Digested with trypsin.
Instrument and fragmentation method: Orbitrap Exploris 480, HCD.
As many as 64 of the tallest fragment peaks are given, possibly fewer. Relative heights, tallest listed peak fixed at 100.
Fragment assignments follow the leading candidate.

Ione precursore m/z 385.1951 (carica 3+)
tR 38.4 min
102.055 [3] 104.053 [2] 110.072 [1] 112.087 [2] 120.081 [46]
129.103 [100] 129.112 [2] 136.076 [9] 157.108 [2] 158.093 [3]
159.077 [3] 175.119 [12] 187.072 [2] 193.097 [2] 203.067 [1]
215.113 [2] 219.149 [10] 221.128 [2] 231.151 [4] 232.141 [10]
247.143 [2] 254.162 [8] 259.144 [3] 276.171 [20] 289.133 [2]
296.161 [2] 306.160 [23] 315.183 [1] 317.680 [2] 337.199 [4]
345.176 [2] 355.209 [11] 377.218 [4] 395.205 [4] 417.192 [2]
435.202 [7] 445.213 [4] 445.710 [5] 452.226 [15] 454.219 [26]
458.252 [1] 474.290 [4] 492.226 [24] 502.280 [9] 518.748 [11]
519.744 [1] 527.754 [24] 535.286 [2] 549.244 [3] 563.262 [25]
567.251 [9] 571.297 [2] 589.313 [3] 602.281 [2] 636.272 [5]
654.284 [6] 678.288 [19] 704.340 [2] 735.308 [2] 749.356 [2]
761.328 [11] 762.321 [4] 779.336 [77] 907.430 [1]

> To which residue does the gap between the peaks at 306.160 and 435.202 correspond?
Observed difference: 129.042. Matching residue: glutamate (E). Residue mass: 129.043.

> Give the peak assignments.
y1 +R (175.119), y2 +M (306.160), y3 +E (435.202), y4 +G (492.226), y5 +A (563.262), y6 +D (678.288), y7 +T (779.336), y8 +K (907.430), y8++ (454.219), y9++ +F (527.754), b2 +VF (247.143), b5++ +KTD (296.161), y1-H2O (157.108), y1-NH3 (158.093), y2-NH3 (289.133), y3-H2O (417.192), y7-H2O (761.328), y8-H2O++ (445.213), y8-NH3++ (445.710), y9-H2O++ (518.748), a2 (219.149), internal DA-CO (159.077), internal DA (187.072), internal FK (276.171), internal KTD (345.176), internal FKT (377.218), immonium E (102.055), immonium M (104.053), immonium R-NH3 (112.087), immonium F (120.081), immonium R (129.112)

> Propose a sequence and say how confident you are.
#1 VFKTDAGEMR (prob. 0.99)